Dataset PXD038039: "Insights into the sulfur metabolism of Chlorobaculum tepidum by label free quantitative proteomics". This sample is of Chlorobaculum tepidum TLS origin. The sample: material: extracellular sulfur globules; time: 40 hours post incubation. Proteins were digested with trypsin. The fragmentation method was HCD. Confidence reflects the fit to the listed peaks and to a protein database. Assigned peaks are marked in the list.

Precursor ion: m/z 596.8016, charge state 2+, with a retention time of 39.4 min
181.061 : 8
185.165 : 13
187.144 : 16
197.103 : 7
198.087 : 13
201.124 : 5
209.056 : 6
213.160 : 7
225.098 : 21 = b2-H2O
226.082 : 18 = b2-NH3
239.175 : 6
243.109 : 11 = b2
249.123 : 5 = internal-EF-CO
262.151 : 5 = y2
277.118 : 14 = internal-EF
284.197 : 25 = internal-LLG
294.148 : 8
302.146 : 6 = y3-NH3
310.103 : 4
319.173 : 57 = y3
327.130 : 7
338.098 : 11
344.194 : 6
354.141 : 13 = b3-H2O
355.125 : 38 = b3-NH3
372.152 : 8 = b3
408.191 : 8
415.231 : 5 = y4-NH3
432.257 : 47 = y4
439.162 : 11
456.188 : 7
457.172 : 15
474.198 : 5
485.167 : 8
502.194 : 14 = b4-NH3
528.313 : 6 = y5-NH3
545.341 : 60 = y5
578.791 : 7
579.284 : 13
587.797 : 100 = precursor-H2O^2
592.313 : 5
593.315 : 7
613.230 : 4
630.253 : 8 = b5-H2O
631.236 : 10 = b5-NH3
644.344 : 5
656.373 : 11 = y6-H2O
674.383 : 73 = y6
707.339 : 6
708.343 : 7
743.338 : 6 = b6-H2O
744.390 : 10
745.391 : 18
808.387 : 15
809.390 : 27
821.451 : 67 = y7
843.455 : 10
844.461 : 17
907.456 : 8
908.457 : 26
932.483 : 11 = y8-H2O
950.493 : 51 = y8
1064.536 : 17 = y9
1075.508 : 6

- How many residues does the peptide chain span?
  It has 10 residues.

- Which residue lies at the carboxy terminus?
  Arginine [R].

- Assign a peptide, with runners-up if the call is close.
  - QNEFELLGSR - 0.99

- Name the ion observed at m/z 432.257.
  m/z 432.257 corresponds to y4, i.e. the last 4 residues (LGSR), charge 1+.